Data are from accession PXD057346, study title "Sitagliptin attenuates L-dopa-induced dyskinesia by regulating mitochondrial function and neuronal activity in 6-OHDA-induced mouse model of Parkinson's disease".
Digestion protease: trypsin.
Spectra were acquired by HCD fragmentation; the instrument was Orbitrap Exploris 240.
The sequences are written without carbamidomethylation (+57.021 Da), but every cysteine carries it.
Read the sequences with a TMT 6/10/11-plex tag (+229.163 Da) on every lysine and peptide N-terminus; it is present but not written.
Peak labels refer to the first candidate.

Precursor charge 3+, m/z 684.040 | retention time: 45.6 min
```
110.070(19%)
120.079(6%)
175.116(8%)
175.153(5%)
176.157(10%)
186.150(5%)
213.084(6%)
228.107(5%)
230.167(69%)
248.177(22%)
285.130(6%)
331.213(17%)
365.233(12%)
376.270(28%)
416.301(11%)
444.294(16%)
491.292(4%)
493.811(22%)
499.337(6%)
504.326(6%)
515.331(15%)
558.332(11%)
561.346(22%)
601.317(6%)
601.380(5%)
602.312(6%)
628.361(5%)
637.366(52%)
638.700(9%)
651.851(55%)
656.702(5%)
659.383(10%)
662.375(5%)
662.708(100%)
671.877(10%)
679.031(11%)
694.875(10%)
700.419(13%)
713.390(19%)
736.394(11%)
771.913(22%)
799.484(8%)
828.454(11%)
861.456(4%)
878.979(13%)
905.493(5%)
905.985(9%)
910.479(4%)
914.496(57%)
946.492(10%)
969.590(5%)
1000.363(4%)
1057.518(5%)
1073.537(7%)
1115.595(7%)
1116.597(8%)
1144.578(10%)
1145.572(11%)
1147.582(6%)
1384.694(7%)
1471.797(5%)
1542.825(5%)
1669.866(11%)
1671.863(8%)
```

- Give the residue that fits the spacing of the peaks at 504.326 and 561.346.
  Subtraction gives 57.020, which matches the residue mass of glycine (G) (57.021).

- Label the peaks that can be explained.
  376.270: y1, 504.326: y2, 561.346: y3, 493.811: y7++, 558.332: y8++, 637.366: y10++, 694.875: y11++, 331.213: b1, 444.294: b2, 515.331: b3, 700.419: y4-NH3, 799.484: y5-NH3, 969.590: y7-NH3, 628.361: y10-H2O++, 1542.825: y13-CH4SO, 713.390: b5-CH4SO, 1057.518: b9-CH4SO, 416.301: a2, 662.708: p-CH4SO+++, 230.167: intact tag

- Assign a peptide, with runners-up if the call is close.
  * TIAM[+15.9949]DGTEGLVRGQK (99%)

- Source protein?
  ATP synthase F(1) complex catalytic subunit beta, mitochondrial (Atp5f1b, P56480), residues 110 to 124.

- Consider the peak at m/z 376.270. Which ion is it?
  The peak at m/z 376.270 comes from y1, that is, the last residue (K), charge 1+.